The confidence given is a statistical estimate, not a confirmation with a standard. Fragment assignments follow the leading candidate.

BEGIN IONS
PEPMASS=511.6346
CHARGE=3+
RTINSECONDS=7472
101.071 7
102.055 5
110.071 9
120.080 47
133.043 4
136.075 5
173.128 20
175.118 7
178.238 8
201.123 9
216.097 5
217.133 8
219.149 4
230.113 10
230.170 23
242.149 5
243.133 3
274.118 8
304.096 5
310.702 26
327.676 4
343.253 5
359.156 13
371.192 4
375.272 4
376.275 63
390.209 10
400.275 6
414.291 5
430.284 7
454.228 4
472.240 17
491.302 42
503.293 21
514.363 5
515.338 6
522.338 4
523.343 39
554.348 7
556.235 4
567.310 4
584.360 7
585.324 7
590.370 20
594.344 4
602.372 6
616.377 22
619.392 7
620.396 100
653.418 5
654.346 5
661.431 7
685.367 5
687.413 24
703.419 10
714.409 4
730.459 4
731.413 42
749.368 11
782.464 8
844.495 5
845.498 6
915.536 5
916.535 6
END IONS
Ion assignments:
Q immonium	101.071
E immonium	102.055
F immonium	120.080
int(LS-28)	173.128
int(LS)	201.123
int(SQ)	216.097
b2	230.113
cleaved tag	230.170
int(QL)	242.149
int(EL)	243.133
y3^2	310.702
b3	359.156
int(QEL)	371.192
y1	376.275
b4-18	454.228
b4	472.240
y2	523.343
b5-18	567.310
b5	585.324
y3	620.396
b6-18	654.346
Sequence: TQELLSQLPFK[TMT6plex] (0.99)
Mods: a TMT 6/10/11-plex tag on K11
Molecular formula: C68[13C]4H118N15[15N]O20
Calculated monoisotopic mass: 1531.8813 Da
Precursor mass error: +0.4 ppm
Protein match: Glutaredoxin-1 (GLRX, A0ABI7WSP4)
Protein positions: 29-39
Protein's organism: Felis catus
Measured neutral mass: 1531.882 Da

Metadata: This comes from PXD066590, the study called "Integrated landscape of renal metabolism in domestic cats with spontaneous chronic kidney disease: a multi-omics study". The sample was prepared from Felis catus. Proteolytic enzyme: trypsin. Instrument for these spectra: Orbitrap Fusion Lumos.